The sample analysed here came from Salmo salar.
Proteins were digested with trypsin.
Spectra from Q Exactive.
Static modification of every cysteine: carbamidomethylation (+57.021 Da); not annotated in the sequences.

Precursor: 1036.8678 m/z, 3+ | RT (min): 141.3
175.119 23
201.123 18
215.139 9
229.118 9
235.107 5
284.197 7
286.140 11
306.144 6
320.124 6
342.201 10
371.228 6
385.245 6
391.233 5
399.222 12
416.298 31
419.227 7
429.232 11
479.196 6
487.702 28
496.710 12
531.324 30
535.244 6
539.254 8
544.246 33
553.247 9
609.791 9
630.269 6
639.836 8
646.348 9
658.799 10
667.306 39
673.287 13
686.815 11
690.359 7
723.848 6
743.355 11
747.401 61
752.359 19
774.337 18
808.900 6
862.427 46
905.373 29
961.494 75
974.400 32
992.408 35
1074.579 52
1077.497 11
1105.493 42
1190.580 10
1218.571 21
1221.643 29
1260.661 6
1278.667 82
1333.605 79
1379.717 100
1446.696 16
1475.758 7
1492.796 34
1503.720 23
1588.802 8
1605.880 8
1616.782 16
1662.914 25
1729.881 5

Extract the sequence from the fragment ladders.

With m/z 1036.8678 and charge 3+, the precursor has a neutral mass of 3107.582 Da.

y ladder, starting at 19.018 for water plus a proton, read from the C-terminus:
y1 175.119: +156.101 = R
y3 416.298: +241.179 = a gap that could be K + L/I
y4 531.324: +115.026 = D
y5 646.348: +115.024 = D
y6 747.401: +101.053 = T
y7 862.427: +115.026 = D
y8 961.494: +99.067 = V
y9 1074.579: +113.085 = L/I
y10 1221.643: +147.064 = F
y11 1278.667: +57.024 = G
y12 1379.717: +101.050 = T
y13 1492.796: +113.079 = L/I
y14 1605.880: +113.084 = L/I
y15 1662.914: +57.034 = G
Whole peptide (MH+) minus the last y ion: 1445.67 = a gap that this step does not resolve

b ladder (N-terminus first), start = proton (1.007):
b ion 673.287: +672.280 = a gap that this step does not resolve
b ion 774.337: +101.050 = T
b ion 905.373: +131.036 = M
b ion 992.408: +87.035 = S
b ion 1105.493: +113.085 = L/I
b ion 1218.571: +113.078 = L/I
b ion 1333.605: +115.034 = D
b ion 1446.696: +113.091 = L/I
b ion 1503.720: +57.024 = G
b ion 1729.881: +226.161 = possibly L/I + L/I

That gives {672.280}TMSLLDLGLLTGFLVDTDD{241.179}R; these steps do not settle the rest. Any L could be I.

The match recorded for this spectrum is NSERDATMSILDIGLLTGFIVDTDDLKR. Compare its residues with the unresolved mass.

The gap of 672.280 is NSERDA, calculated 672.283.
The gap of 241.179 is LK, calculated 241.179.
Its calculated mass is 3107.581 Da, and the precursor gives 3107.582.

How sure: 99%
Marked peaks:
| m/z | ion |
|---|---|
| 175.119 | y1 |
| 201.123 | internal SI |
| 215.139 | internal LT |
| 229.118 | internal LD |
| 284.197 | internal IGL |
| 286.140 | internal DIG |
| 306.144 | internal TGF |
| 320.124 | internal TMS |
| 342.201 | internal ILD |
| 385.245 | internal GLLT |
| 399.222 | internal LDIG |
| 416.298 | y3 |
| 419.227 | internal LTGF |
| 429.232 | internal SILD |
| 487.702 | b9-H2O^2 |
| 496.710 | b9^2 |
| 531.324 | y4 |
| 544.246 | b10-H2O^2 |
| 553.247 | b10^2 |
| 609.791 | b11^2 |
| 639.836 | y11^2 |
| 646.348 | y5 |
| 658.799 | b12-NH3^2 |
| 667.306 | b12^2 |
| 673.287 | b6 |
| 690.359 | y12^2 |
| 723.848 | b13^2 |
| 743.355 | b14-H2O^2 |
| 747.401 | y6 |
| 752.359 | b14^2 |
| 774.337 | b7 |
| 808.900 | b15^2 |
| 862.427 | y7 |
| 905.373 | b8 |
| 961.494 | y8 |
| 974.400 | b9-H2O |
| 992.408 | b9 |
| 1074.579 | y9 |
| 1077.497 | a10 |
| 1105.493 | b10 |
| 1190.580 | a11 |
| 1218.571 | b11 |
| 1221.643 | y10 |
| 1260.661 | y11-H2O |
| 1278.667 | y11 |
| 1333.605 | b12 |
| 1379.717 | y12 |
| 1446.696 | b13 |
| 1492.796 | y13 |
| 1503.720 | b14 |
| 1588.802 | a15 |
| 1605.880 | y14 |
| 1616.782 | b15 |
| 1662.914 | y15 |
| 1729.881 | b16 |